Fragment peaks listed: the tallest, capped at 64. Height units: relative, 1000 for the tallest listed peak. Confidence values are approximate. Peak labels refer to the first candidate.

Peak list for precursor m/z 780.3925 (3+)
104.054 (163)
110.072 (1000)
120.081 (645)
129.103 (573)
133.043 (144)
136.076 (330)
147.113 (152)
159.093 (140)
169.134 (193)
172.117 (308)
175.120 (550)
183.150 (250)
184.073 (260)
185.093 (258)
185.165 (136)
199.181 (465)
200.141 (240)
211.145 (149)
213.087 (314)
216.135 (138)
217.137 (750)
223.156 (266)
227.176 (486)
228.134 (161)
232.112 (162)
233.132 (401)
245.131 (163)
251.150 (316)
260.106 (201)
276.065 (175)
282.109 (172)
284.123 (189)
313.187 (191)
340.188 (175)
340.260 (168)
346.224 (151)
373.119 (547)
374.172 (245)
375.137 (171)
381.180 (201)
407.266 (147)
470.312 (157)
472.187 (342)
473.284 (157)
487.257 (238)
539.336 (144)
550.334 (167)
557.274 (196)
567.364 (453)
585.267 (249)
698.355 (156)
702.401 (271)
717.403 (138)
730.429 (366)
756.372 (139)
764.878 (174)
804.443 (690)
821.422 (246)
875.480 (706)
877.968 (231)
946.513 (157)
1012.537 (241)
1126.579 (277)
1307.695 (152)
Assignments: 104.05: M immonium; 110.07: H immonium; 133.04: C(cam) immonium; 175.12: y1; 183.15: a2; 211.15: b2; 373.12: int PDC[Carbamidomethyl]; 375.14: int DC[Carbamidomethyl]V; 472.19: int PDC[Carbamidomethyl]V; 473.28: y4; 557.27: a5; 585.27: b5; 698.36: b6; 717.40: y6; 756.37: y14-NH3++; 764.88: y14++; 804.44: y7; 821.42: y15++; 875.48: y8; 877.97: y16++; 1012.54: y9; 1126.58: y10
Shortlist:
1. LPDC[Carbamidomethyl]VILSDSLNHASMIQGIR - 90%
Modifications: carbamidomethylation on C4 | Calculated monoisotopic mass: 2338.1773 Da | Precursor mass error: -9.3 ppm | Matched intensity: 39% | Cleavages seen: 11 of 20 | Order taken from the database: L1-P2, D3-V5, S8-L11, M16-I17, Q18-I20

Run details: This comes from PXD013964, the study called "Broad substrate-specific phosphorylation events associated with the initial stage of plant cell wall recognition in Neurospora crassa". Sampled organism(s): Neurospora crassa. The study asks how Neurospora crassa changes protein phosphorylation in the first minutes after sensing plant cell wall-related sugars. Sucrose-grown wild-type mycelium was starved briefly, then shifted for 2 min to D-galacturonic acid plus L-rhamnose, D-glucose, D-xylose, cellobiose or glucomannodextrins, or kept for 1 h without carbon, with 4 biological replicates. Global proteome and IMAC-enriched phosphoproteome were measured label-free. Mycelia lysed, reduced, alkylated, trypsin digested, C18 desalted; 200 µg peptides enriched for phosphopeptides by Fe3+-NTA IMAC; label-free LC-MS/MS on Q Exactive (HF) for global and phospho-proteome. Protease used: trypsin.